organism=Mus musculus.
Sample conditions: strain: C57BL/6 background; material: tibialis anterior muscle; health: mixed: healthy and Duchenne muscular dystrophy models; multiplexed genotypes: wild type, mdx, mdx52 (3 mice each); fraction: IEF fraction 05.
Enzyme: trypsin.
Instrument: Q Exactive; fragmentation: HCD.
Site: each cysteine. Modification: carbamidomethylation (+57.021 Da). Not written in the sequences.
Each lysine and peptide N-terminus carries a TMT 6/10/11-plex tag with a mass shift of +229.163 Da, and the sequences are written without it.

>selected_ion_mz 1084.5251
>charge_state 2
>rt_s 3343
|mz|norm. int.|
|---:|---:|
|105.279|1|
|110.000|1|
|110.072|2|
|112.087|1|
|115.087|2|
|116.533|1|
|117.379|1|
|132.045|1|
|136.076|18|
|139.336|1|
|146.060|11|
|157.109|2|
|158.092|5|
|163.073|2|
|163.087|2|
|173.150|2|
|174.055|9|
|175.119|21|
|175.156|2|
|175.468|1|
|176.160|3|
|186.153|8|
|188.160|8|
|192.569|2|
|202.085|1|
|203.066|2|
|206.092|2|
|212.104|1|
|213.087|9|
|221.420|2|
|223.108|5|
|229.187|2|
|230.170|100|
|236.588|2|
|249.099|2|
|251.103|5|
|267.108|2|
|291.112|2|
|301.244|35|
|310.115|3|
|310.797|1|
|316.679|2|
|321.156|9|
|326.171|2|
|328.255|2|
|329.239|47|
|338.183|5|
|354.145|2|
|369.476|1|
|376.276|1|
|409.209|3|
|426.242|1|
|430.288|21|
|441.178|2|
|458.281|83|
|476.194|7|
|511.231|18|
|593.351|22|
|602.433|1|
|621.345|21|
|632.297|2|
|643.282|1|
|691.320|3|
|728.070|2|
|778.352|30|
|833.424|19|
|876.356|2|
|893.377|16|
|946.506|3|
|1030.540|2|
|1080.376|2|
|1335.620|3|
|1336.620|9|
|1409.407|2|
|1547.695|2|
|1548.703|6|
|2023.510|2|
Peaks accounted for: 112.087 (immonium R-NH3); 136.076 (immonium Y); 157.109 (y(1)-H2O); 158.092 (y(1)-NH3); 175.119 (y(1)); 203.066 (internal DS); 213.087 (internal PD); 223.108 (internal SY-CO); 230.170 (whole tag); 251.103 (internal SY); 301.244 (a(1)); 321.156 (y(2)-NH3); 326.171 (internal PDL); 329.239 (b(1)); 338.183 (y(2)); 354.145 (internal YW[Trp->Kynurenin]); 430.288 (a(2)); 441.178 (internal SYW[Trp->Kynurenin]); 458.281 (b(2)); 511.231 (y(3)-NH3); 593.351 (a(3)); 621.345 (b(3)); 691.320 (y(4)); 778.352 (y(5)); 833.424 (b(5)); 876.356 (y(6)-NH3); 893.377 (y(6)); 946.506 (b(6)); 1335.620 (y(10)); 1547.695 (y(12))
ID: VEYPDLTIDDSYW[Trp->Kynurenin]YR - 0.90
Chemical formula: C97[13C]4H143N20[15N]O32
Error: +2.0 ppm
Cleavages seen: 10 of 14
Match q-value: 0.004
Protein match: Laminin subunit alpha-2 (Lama2, Q60675)
Protein positions: 2213-2227
Neutral mass: 2167.036 Da
Order not shown by the fragments: P4-D5, T7-D9, Y12-W13